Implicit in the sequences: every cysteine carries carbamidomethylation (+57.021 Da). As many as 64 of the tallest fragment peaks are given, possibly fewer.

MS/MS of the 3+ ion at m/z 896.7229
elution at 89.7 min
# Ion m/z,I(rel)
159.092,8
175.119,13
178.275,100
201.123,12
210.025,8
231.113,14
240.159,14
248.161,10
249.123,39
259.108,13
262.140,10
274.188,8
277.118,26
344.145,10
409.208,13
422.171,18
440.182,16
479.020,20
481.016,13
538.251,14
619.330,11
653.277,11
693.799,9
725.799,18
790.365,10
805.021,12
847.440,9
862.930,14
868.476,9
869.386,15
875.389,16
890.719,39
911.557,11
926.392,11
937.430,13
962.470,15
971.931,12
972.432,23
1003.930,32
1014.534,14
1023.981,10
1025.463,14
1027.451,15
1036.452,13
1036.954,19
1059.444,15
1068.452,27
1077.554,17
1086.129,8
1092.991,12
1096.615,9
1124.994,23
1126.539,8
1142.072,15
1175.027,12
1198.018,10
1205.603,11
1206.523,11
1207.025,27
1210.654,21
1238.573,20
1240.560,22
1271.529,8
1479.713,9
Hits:
1. EFYLEGGAM(ox)VLADGGVVCIDEFDK + a calcium ion in place of two protons (+37.947 Da) (site open) [toss-up, 40%]
Observed mass: 2687.147 Da
Marked peaks: 262.140 is y2+; 409.208 is y3+; 538.251 is y4+; 653.277 is y5+; 926.392 is y7+; 1025.463 is y8+; 1238.573 is y11+; 1003.930 is y19++; 1068.452 is y20++; 1124.994 is y21++; 1206.523 is y22++; 277.118 is b2+; 440.182 is b3+; 971.931 is y19-CH4SO++; 1036.452 is y20-CH4SO++; 1059.444 is y20-H2O++; 1092.991 is y21-CH4SO++; 1198.018 is y22-NH3++; 259.108 is b2-H2O+; 422.171 is b3-H2O+; 249.123 is a2+; 875.389 is prec-CH4SO+++; 890.719 is prec-H2O+++; 972.432 is y19-CH4SO++ isotope; 1036.954 is y20-CH4SO++ isotope; 1207.025 is y22++ isotope

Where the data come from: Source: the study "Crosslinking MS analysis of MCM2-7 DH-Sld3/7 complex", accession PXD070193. The analysed material came from Saccharomyces cerevisiae. Sample conditions: run type: fraction series; material: purified MCM2-7 double hexamer-Sld3/Sld7 protein complex; treatment: BS3 crosslinking; dose: 5 mM BS3; extract: tryptic peptides, size exclusion enriched crosslinked peptides; fraction: SEC fraction 8. Digestion enzyme: trypsin. The data come from Orbitrap Fusion Lumos.